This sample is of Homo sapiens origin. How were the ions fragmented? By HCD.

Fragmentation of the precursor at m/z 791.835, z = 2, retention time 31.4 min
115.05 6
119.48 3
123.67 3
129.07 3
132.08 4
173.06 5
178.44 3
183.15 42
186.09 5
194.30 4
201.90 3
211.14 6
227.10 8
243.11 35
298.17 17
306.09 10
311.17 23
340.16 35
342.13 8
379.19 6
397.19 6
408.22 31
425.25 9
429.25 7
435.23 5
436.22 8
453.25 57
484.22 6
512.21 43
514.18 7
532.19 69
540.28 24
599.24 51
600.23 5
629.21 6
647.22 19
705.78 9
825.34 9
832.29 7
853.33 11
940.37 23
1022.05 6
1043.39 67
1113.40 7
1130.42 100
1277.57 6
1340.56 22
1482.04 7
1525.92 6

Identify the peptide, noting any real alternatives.
GGQPISPNGQDPEDGD, 99%

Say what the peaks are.
y3 = 306.09, y5 = 532.19, y6 = 647.22, y8 = 832.29, y10 = 1043.39, y11 = 1130.42, y13 = 1340.56, b2 = 115.05, b3 = 243.11, b4 = 340.16, b5 = 453.25, b6 = 540.28, b13 = 1277.57, y2-H2O = 173.06, y5-H2O = 514.18, y6-H2O = 629.21, y11-NH3 = 1113.40, b5-H2O = 435.23, b5-NH3 = 436.22, a5 = 425.25, internal-PI-CO = 183.15, internal-GQ = 186.09, internal-PI = 211.14, internal-PE = 227.10, internal-PIS = 298.17, internal-DPE = 342.13, internal-PNGQD = 512.21

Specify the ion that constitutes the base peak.
m/z 1130.42, ion y11, the last 11 residues (SPNGQDPEDGD), charge 1+.

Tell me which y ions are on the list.
y3, y5, y6, y8, y10, y11 and y13.

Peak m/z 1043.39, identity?
The m/z 1043.39 peak is y10, meaning the last 10 residues (PNGQDPEDGD), charge 1+.